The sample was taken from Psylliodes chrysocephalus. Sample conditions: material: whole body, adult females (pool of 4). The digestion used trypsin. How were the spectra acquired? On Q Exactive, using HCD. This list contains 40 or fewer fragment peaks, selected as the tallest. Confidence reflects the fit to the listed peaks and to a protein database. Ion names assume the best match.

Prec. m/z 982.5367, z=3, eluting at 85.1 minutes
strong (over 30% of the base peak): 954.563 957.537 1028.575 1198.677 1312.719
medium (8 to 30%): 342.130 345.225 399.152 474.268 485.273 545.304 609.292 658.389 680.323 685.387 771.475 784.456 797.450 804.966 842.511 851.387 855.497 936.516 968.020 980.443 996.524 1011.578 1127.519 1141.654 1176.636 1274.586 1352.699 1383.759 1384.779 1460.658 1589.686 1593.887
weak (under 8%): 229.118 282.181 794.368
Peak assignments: 345.23 -> y3; 474.27 -> y4; 545.30 -> y5; 658.39 -> y6; 771.48 -> y7; 842.51 -> y8; 957.54 -> y9; 1028.58 -> y10; 1141.65 -> y11; 1198.68 -> y12; 1312.72 -> y13; 1383.76 -> y14; 1593.89 -> y16; 797.45 -> y16^2+; 968.02 -> y19^2+; 996.52 -> y20^2+; 485.27 -> b4; 685.39 -> b6; 784.46 -> b7; 855.50 -> b8; 954.56 -> b9; 1011.58 -> b10; 1352.70 -> b13; 282.18 -> int(PLA); 342.13 -> int(PED); 399.15 -> int(GPED)
Suggested sequence: DKQISLVAVGPEDPLANGIADALLAEGIR
Posterior probability: 0.99
Calculated mass: 2944.5870 Da
Precursor error: +0.4 ppm
Bonds covered: 19 of 28
Species: Psylliodes chrysocephalus